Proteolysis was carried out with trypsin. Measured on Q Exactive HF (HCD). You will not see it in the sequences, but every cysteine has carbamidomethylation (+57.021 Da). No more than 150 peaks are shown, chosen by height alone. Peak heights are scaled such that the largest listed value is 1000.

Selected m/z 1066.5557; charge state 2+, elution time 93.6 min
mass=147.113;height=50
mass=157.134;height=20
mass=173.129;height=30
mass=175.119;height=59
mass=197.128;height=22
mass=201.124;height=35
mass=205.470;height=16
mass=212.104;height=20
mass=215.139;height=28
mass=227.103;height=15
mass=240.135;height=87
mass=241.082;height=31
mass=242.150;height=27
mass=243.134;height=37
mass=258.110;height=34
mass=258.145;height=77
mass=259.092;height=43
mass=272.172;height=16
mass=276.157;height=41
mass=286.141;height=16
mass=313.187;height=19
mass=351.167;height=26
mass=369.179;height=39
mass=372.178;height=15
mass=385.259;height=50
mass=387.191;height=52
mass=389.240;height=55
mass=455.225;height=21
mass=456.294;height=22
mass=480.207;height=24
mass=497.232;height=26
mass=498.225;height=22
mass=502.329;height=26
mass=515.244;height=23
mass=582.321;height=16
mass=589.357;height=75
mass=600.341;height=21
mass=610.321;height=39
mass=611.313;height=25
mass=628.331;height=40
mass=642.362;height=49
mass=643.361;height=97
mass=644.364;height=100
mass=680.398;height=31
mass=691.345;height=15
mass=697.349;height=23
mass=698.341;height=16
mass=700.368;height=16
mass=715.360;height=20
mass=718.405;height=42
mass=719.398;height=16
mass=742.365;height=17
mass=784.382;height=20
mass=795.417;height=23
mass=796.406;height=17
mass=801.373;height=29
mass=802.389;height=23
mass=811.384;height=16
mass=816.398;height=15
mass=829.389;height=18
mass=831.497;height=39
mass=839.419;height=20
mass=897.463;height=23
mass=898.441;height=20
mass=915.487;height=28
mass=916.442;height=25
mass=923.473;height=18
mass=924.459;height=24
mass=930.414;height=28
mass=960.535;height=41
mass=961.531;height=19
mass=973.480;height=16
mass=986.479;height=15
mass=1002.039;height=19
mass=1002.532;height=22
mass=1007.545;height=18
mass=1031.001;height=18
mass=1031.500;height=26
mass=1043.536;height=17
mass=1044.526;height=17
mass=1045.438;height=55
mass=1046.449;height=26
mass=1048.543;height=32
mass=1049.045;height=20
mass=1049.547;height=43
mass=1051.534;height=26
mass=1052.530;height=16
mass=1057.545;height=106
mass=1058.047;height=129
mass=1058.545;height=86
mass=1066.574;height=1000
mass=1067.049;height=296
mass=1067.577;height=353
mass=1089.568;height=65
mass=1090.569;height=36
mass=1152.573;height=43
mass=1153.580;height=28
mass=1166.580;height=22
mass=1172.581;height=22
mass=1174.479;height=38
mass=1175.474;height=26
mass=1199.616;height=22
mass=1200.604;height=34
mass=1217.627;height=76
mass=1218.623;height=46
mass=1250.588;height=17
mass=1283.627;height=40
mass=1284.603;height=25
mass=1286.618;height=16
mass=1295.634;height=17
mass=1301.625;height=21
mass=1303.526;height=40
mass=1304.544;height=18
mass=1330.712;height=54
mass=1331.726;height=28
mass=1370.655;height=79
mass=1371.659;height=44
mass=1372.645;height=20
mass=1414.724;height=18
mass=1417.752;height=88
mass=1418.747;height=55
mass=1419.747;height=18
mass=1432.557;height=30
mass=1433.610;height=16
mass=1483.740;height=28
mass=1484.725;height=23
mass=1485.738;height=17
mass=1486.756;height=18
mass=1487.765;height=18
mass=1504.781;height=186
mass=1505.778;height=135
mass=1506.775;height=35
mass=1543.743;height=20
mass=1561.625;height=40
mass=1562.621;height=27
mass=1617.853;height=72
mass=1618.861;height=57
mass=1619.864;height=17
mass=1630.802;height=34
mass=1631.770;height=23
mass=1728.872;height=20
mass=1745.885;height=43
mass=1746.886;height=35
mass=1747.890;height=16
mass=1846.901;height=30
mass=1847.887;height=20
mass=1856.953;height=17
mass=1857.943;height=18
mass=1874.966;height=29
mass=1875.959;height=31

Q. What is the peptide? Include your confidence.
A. EKEQLSSLQEELESLLEK, 99%

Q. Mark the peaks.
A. y1 = 147.113; LS-CO internal = 173.129; LS internal = 201.124; EL-CO internal = 215.139; b2-H2O = 240.135; EE-H2O internal = 241.082; QL internal = 242.150; EL internal = 243.134; EQ internal = 258.110; b2 = 258.145; EE internal = 259.092; y2 = 276.157; b3-H2O = 369.179; EEL internal = 372.178; b3 = 387.191; y3 = 389.240; b4-H2O = 497.232; b4-NH3 = 498.225; y4 = 502.329; b4 = 515.244; y5 = 589.357; b5-H2O = 610.321; b5-NH3 = 611.313; b5 = 628.331; b6-H2O = 697.349; b6-NH3 = 698.341; y12-H2O++ = 700.368; b6 = 715.360; y6 = 718.405; b7-H2O = 784.382; b7 = 802.389; y7 = 831.497; b8-H2O = 897.463; b8-NH3 = 898.441; b8 = 915.487; y8 = 960.535; y8 isotope = 961.531; y17++ = 1002.039; y17++ isotope = 1002.532; b9 = 1043.536; p-H2O++ = 1057.545; p-H2O++ isotope = 1058.047; p-H2O++ 2nd isotope = 1058.545; y9 = 1089.568; y9 isotope = 1090.569; b10 = 1172.581; y10-H2O = 1199.616; y10-NH3 = 1200.604; y10 = 1217.627; y10 isotope = 1218.623; b11-H2O = 1283.627; b11-NH3 = 1284.603; b11 = 1301.625; y11 = 1330.712; y11 isotope = 1331.726; b12 = 1414.724; y12 = 1417.752; y12 isotope = 1418.747; y12 2nd isotope = 1419.747; y13-H2O = 1486.756; y13-H2O isotope = 1487.765; y13 = 1504.781; y13 isotope = 1505.778; y13 2nd isotope = 1506.775; b13 = 1543.743; y14 = 1617.853; y14 isotope = 1618.861; y14 2nd isotope = 1619.864; b14 = 1630.802; y15-NH3 = 1728.872; y15 = 1745.885; y15 isotope = 1746.886; y15 2nd isotope = 1747.890; b16 = 1856.953; b16 isotope = 1857.943; y16 = 1874.966; y16 isotope = 1875.959

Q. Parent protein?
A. Transcription initiation factor TFIID subunit 7 (TAF7, Q15545), residues 332 to 349.

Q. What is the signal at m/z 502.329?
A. The peak at m/z 502.329 comes from y4, that is, the last 4 residues (LLEK), charge 1+.

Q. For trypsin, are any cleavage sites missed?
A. Missed cleavage count: 1; located after K2.

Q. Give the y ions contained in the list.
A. y1, y2, y3, y4, y5, y6, y7, y8, y9, y10, y11, y12, y13, y14, y15, y16 and y17.